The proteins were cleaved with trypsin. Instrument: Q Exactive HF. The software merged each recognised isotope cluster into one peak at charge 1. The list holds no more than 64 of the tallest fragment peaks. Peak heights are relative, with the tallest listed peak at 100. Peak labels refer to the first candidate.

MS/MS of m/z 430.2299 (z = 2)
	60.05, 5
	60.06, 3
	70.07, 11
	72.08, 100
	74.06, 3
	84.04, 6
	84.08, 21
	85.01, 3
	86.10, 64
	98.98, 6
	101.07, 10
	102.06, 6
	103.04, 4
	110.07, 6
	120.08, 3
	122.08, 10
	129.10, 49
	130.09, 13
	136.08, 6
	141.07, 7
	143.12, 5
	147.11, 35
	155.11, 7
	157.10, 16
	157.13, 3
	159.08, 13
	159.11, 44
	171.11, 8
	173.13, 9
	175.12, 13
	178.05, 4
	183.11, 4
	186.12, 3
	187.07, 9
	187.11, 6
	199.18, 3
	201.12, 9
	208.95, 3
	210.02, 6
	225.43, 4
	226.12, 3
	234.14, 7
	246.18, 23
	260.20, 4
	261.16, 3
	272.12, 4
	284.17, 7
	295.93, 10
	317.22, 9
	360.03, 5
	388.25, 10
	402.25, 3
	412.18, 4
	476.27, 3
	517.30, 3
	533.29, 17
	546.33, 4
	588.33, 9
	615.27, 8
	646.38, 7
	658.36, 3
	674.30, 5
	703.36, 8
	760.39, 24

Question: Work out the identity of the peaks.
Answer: V immonium 72.08 | E-H2O immonium 84.04 | K-NH3 immonium 84.08 | L/I immonium 86.10 | E immonium 102.06 | a2 129.10 | y1-NH3 130.09 | internal GL-CO 143.12 | y1 147.11 | b2 157.10 | internal DA-CO 159.08 | internal GL 171.11 | internal DA 187.07 | y2 260.20 | b3 272.12 | y3 317.22 | y4 388.25 | y5 517.30 | y6 588.33 | y7 703.36 | y8 760.39

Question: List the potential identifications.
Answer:
  VGDAEAGLK	almost certain

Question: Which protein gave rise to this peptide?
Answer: Guanine nucleotide-binding protein alpha-1 subunit (GPA1, P08539, Saccharomyces cerevisiae), residues 413 to 421.

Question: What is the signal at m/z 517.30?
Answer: m/z 517.30 is due to y5, that is, the last 5 residues (EAGLK), charge 1+.

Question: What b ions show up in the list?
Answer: b2 and b3.